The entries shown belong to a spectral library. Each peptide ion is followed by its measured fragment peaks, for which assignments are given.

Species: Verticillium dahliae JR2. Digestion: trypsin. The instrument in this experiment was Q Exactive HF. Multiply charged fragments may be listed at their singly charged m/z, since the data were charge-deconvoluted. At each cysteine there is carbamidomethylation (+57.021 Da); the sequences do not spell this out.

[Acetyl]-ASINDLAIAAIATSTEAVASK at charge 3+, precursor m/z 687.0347
173.1281(60) 185.1294(12)(LA internal) 201.0869(18)(b2) 215.1277(89) 230.0767(36)(ND internal)
256.1646(13)(AIA internal) 268.1663(15) 296.1594(20)(b3-H2O) 303.1802(15) 305.1817(48)(y3)
341.2164(20) 343.1609(62)(IND internal) 414.1981(16)(NDLA internal) 430.1921(9)(SIND internal) 475.2875(19)(y5)
543.2449(16)(b5) 543.4702(9) 604.3251(12)(y6) 705.3746(15)(y7) 727.3586(17)(b7)
742.4006(11) 792.4076(45)(y8) 824.7953(10) 893.4590(84)(y9) 916.1491(9)
946.4831(13)(y10-H2O) 964.4918(100)(y10) 1077.5726(22)(y11) 1148.6086(19)(y12) 1219.6367(9)(y13)
1333.7480(10) 1342.3783(37)
Match probability: 0.99

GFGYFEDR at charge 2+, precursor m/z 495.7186
70.0659(4) 72.0816(1) 86.0970(6) 101.0716(1) 112.0873(1)(Imm-R-NH3)
120.0811(76)(Imm-F) 129.1027(2) 133.0436(3) 136.0759(22)(Imm-Y) 158.0925(4)(y1-NH3)
175.1193(27)(y1) 177.1025(100)(a2) 183.1131(1) 193.0975(16)(GY-CO internal) 205.0975(23)(b2)
216.0309(3) 221.0929(3)(GY internal) 229.0991(2) 246.1273(13) 262.1187(12)(b3)
273.1200(5)(y2-NH3) 277.1180(3)(FE internal) 283.1457(1) 290.1460(18)(y2) 295.1447(2)
323.0346(11) 323.1379(3) 344.1723(1) 361.2002(3) 368.1596(3)(FGY internal)
379.1759(3) 384.1510(1) 397.1859(2) 402.1634(2)(y3-NH3) 419.1882(12)(y3)
467.3182(2) 490.2419(1) 549.2305(4)(y4-NH3) 566.2575(56)(y4) 589.3041(4)
700.3394(1) 718.3558(8) 729.3215(13)(y5) 786.3430(74)(y6) 972.4255(9)
Match probability: 0.99

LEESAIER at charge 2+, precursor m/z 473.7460
68.8246(2) 72.0815(5) 81.2567(3) 84.0455(3)(Imm-E-H2O) 84.0812(3)
86.0970(100)(Imm-L/I) 102.0558(11)(Imm-E) 110.0720(5) 129.1023(5) 131.3437(3)
157.1339(4)(AI-CO internal) 175.1191(29)(y1) 185.1291(3)(AI internal) 197.1292(3) 200.9904(2)
202.8628(3) 210.7817(2) 215.1393(82)(a2) 243.1343(53)(b2) 287.1354(5)(y2-NH3)
304.1609(11)(y2) 305.1040(3) 353.6428(2) 417.2457(13)(y3) 488.2817(12)(y4)
575.3149(45)(y5) 686.3474(8)(y6-H2O) 704.3574(99)(y6) 816.3987(3) 833.4015(30)(y7)
Match probability: 0.99

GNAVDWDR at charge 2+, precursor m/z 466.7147
72.0816(20)(Imm-V) 74.0610(3) 80.1557(4) 84.0455(6) 84.0813(5)
86.0970(8) 102.0559(18) 103.3604(3) 112.0875(4)(Imm-R-NH3) 120.0816(4)
127.0505(20) 129.1023(7) 130.0866(4) 140.0710(8) 143.1183(13)
147.1134(14) 155.0448(25)(b2-NH3) 172.0714(82)(b2) 174.8463(4) 175.1194(38)(y1)
185.0930(8) 198.0865(5) 226.0829(6)(b3-NH3) 243.1099(31)(b3) 259.0932(5)
260.1970(23) 264.1570(3) 273.1203(6)(y2-NH3) 290.1451(6)(y2) 297.1554(52)
444.3193(5) 471.1689(6) 476.2263(56)(y3) 573.3488(6) 591.2530(100)(y4)
690.3249(29)(y5) 761.3596(20)(y6)
Match probability: 0.99

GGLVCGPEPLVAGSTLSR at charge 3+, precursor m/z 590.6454
129.1025(2) 136.0764(2) 143.1183(5)(GL-CO internal) 155.0818(5)(GP internal) 158.0926(2)(y1-NH3)
171.1129(2)(GL internal) 175.1188(8)(y1) 183.1122(2) 183.1496(9)(PL-CO internal) 199.1089(2)(PE-CO internal)
211.1442(11)(PL internal) 218.0604(2)(CG internal) 227.1025(12)(PE internal) 228.0973(1) 228.1344(27)(b3)
262.1512(6)(y2) 275.0814(5) 284.1242(6)(GPE internal) 299.2069(5)(a4) 310.2127(5)(PLV internal)
315.1119(4)(CGP internal) 324.1535(2)(PEP internal) 327.2034(8)(b4) 360.1683(2) 375.2343(9)(y3)
381.1753(2)(GPEP internal) 388.1657(6) 416.1628(5) 434.2045(2) 437.2403(1)(PEPL internal)
438.2701(2)(PLVAG internal) 444.1553(13)(CGPE internal) 466.2622(1) 476.2816(10)(y4) 487.2328(6)(b5)
494.2592(5) 500.7911(2)(y10^2+) 527.2776(1) 541.2028(2) 543.2252(2)
544.2481(2)(b6) 563.3160(19)(y5) 569.3048(2) 602.3221(9)(y6-H2O) 620.3370(86)(y6)
654.2898(5) 655.3523(2) 668.3649(2) 673.3625(7)(y7-H2O) 691.3745(100)(y7)
752.3383(2)(b8-H2O) 753.3594(10) 770.3491(24)(b8) 772.4413(2) 790.4426(47)(y8)
867.4044(4)(b9) 903.5253(8)(y9) 952.4935(2)(a10) 962.4655(2)(b10-H2O) 980.4851(31)(b10)
982.5189(2) 1000.5787(27)(y10) 1079.5487(2)(b11) 1344.4042(2)
Match probability: 0.99

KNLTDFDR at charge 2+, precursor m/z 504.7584
70.0661(7) 72.0815(6) 83.1346(2) 84.0815(100)(Imm-K-NH3) 86.0972(17)(Imm-L/I)
101.1081(10)(a1) 110.0720(2) 112.0875(2)(Imm-R-NH3) 120.0813(3)(Imm-F) 129.1026(64)
130.0865(7) 136.0758(2) 140.1070(2) 147.1129(7) 158.0917(3)(y1-NH3)
167.0559(8) 168.0558(2) 175.1193(36)(y1) 197.1652(2) 198.0882(2)
198.1238(2) 200.1404(3) 208.1082(6) 209.0924(8) 215.1391(3)(LT internal)
226.1197(15)(b2-NH3) 243.1452(3)(b2) 258.1453(2) 272.1750(2) 273.1196(3)(y2-NH3)
276.1585(2) 299.0601(24) 338.2196(5)(b3-H2O) 339.2034(5)(b3-NH3) 345.9766(2)
356.2284(5)(b3) 359.0323(2) 360.0279(3) 382.7110(3) 383.2115(8)
416.0354(2) 418.9963(5) 437.2151(36)(y3) 464.7533(8) 551.3217(3)
552.2424(13)(y4) 572.3010(2)(b5) 594.3209(2) 633.3148(2) 653.2897(41)(y5)
693.3828(2) 748.3582(2)(y6-H2O) 751.3680(2) 762.3699(2) 764.4186(2)
765.4112(6) 766.3729(42)(y6) 833.4460(2) 863.3912(10)(y7-NH3) 880.4175(64)(y7)
891.3903(11) 973.4764(4) 991.4856(21) 1008.5158(42)(precursor)
Match probability: 0.99